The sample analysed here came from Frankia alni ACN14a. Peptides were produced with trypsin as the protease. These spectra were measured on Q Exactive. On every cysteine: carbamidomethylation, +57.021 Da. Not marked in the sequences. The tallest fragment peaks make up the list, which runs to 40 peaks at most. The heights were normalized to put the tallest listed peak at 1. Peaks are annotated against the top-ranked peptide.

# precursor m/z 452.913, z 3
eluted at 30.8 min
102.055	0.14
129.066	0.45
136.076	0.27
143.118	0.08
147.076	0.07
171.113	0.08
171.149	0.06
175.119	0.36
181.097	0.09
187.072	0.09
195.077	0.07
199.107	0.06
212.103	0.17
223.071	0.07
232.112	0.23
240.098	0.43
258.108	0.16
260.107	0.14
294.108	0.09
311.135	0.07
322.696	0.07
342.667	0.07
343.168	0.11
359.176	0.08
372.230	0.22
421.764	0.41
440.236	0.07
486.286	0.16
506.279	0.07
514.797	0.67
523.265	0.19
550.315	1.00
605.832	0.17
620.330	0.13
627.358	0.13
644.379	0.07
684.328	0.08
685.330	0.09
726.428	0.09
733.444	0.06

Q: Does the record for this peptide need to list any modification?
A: No, none to report.

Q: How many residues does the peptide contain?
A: Length: 12 residues.

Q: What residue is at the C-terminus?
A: Arginine, symbol R.

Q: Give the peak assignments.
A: y1 (175.119) | y5 (644.379) | y5²⁺ (322.696) | y6²⁺ (372.230) | y7²⁺ (421.764) | y8²⁺ (486.286) | y9²⁺ (514.797) | y10²⁺ (550.315) | b2 (258.108) | y5-NH3 (627.358) | y6-NH3 (726.428) | y9-NH3²⁺ (506.279) | y11-NH3²⁺ (605.832) | b2-H2O (240.098) | b3-H2O (311.135) | a1 (102.055) | AG internal (129.066) | VA-CO internal (143.118) | VA internal (171.113) | GE internal (187.072)

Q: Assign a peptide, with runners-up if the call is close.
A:
  EQAGEVVAELRR (prob. 99%)

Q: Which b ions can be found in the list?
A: b2.